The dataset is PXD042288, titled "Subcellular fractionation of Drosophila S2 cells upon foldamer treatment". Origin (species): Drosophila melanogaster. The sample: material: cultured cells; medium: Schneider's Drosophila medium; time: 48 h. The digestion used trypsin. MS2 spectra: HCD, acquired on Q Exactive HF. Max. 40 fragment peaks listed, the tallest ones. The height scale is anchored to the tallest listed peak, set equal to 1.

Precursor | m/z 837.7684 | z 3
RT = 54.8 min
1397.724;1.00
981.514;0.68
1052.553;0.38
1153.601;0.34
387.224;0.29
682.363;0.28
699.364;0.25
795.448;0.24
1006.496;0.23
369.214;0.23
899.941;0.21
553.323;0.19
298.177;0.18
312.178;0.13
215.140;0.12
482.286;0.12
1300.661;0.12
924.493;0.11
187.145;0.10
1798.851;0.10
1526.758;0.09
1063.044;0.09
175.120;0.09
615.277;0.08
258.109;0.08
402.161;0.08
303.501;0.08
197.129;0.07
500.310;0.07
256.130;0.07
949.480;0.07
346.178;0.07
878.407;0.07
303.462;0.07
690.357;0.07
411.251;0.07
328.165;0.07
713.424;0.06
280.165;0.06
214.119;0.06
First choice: ITTAINVGSQEPFTAGEIEAAVHR
Match probability: 0.99
Chemical formula: C109H175N31O37 | Mass error: +2.7 ppm | Bonds covered: 19 of 23 | Neutral mass: 2510.283 Da | Order taken from the database: I1-T2, T3-A4, G8-Q10
Ion assignments:
1397.724;1.00 = y(13)+
981.514;0.68 = y(9)+
1052.553;0.38 = y(10)+
1153.601;0.34 = y(11)+
387.224;0.29 = b(4)+
682.363;0.28 = y(6)+
699.364;0.25 = y(13)++
795.448;0.24 = y(7)+
1006.496;0.23 = y(19)++
369.214;0.23 = b(4)-H2O+
899.941;0.21 = y(17)++
553.323;0.19 = y(5)+
298.177;0.18 = b(3)-H2O+
312.178;0.13 = y(2)+
215.140;0.12 = b(2)+
482.286;0.12 = y(4)+
1300.661;0.12 = y(12)+
924.493;0.11 = y(8)+
187.145;0.10 = a(2)+
1798.851;0.10 = unassigned
1526.758;0.09 = y(14)+
1063.044;0.09 = y(20)++
175.120;0.09 = y(1)+
615.277;0.08 = unassigned
258.109;0.08 = internal QE
402.161;0.08 = internal GSQE
303.501;0.08 = unassigned
197.129;0.07 = b(2)-H2O+
500.310;0.07 = b(5)+
256.130;0.07 = unassigned
949.480;0.07 = y(18)++
346.178;0.07 = internal PFT
878.407;0.07 = unassigned
303.462;0.07 = unassigned
690.357;0.07 = y(13)-H2O++
411.251;0.07 = y(3)+
328.165;0.07 = internal PFT-H2O
713.424;0.06 = b(7)+
280.165;0.06 = unassigned
214.119;0.06 = internal NV